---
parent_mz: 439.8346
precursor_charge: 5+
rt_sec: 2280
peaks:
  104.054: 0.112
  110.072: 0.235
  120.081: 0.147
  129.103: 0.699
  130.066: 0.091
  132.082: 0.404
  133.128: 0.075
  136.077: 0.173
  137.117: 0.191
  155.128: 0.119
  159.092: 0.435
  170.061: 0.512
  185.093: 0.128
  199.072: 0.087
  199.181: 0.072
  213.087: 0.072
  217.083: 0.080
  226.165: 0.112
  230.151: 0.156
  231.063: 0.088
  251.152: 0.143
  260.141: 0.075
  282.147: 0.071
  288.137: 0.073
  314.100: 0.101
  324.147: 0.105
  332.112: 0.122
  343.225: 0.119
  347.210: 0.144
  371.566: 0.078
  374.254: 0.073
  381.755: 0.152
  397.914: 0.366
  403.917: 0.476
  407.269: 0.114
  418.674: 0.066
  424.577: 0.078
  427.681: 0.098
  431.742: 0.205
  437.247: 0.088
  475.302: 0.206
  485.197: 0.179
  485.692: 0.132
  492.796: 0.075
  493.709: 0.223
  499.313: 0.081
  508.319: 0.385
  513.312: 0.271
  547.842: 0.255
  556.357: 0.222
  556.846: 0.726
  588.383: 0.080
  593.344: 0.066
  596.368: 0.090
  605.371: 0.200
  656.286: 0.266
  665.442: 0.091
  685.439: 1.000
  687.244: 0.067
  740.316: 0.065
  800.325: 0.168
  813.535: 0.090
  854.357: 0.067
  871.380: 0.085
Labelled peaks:
374.25  y3
475.30  y4
588.38  y5
685.44  y6
343.23  y6^2
813.54  y7
407.27  y7^2
508.32  y9^2
556.85  y10^2
371.57  y10^3
605.37  y11^2
403.92  y11^3
871.38  b7
493.71  b8^2
129.10  y1-H2O
499.31  y9-H2O^2
547.84  y10-H2O^2
596.37  y11-H2O^2
185.09  DP-CO internal
199.07  TD-H2O internal
213.09  DP internal
217.08  TD internal
230.15  TK internal
231.06  DD internal
251.15  LH internal
314.10  TDD-H2O internal
332.11  TDD internal
104.05  imm(M)
110.07  imm(H)
159.09  imm(W)
Match: WLHSMTDDPPTTKPLTARK
Certainty: 99%
Competing matches: n/a
Modified residues: none; Molecular formula: C97H155N27O29S; Share of listed intensity explained: 57%; Backbone bonds with an ion: 9 of 18; Protein match: NADH dehydrogenase [ubiquinone] 1 alpha subcomplex subunit 12 (NDUFA12, Q9UI09); Position in protein: 89-107; Organism: Homo sapiens; Order taken from the database: W1-D7, A17-K19

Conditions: The biological source of the sample is Homo sapiens. Sample details: extract: whole proteome; method: triplex SILAC (light/medium/heavy), basic reversed-phase fractionation, Q Exactive; silac mix: light DMSO, medium lenalidomide 1 uM, heavy lenalidomide 10 uM; fraction: 15. Proteins were digested with trypsin. The technique used to fragment the peptides was HCD.